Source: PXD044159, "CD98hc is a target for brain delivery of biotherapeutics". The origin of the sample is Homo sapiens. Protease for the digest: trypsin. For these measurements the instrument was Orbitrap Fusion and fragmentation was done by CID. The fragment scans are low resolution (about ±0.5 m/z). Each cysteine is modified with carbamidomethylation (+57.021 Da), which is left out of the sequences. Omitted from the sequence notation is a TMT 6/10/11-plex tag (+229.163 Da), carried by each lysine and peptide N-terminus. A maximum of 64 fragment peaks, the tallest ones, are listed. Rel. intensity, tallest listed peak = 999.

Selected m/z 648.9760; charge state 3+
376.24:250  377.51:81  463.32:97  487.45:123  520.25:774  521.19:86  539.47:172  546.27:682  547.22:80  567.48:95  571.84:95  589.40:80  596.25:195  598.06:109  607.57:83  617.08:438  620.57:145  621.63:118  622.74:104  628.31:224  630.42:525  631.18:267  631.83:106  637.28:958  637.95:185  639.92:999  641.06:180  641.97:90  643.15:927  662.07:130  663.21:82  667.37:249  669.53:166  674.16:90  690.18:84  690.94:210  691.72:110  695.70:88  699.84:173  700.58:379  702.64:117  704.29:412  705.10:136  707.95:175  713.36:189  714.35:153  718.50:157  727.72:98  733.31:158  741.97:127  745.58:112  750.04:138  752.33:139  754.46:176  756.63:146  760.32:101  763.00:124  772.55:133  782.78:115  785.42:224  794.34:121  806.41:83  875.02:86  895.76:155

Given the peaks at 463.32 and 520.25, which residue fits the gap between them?
Observed 56.93, residue mass 57.02, matched to glycine (G).

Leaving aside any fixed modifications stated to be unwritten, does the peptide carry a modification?
Negative.

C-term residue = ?
Lysine, K.

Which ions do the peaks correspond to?
376.24 [y1], 463.32 [y2], 520.25 [y3], 667.37 [y4], 754.46 [y5], 571.84 [y8²⁺], 700.58 [y10²⁺], 750.04 [y11²⁺], 546.27 [b3], 596.25 [b8²⁺], 639.92 [b9²⁺], 713.36 [b10²⁺], 741.97 [b11²⁺], 704.29 [b10-H2O²⁺], 785.42 [b12²⁺ or b5-H2O], 643.15 [precursor-H2O³⁺], 521.19 [y3 13C], 547.22 [b3 13C]

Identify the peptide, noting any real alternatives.
GCVPCNCNSFGSK - 99%

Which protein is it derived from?
Laminin subunit alpha-2 (LAMA2, P24043), residues 963 to 975.

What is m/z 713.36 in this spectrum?
m/z 713.36 is identified as b10²⁺, representing the first 10 residues (GCVPCNCNSF), charge 2+.

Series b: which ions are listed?
b3, b8, b9, b10 and b11.

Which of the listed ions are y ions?
y1, y2, y3, y4, y5, y8, y10 and y11.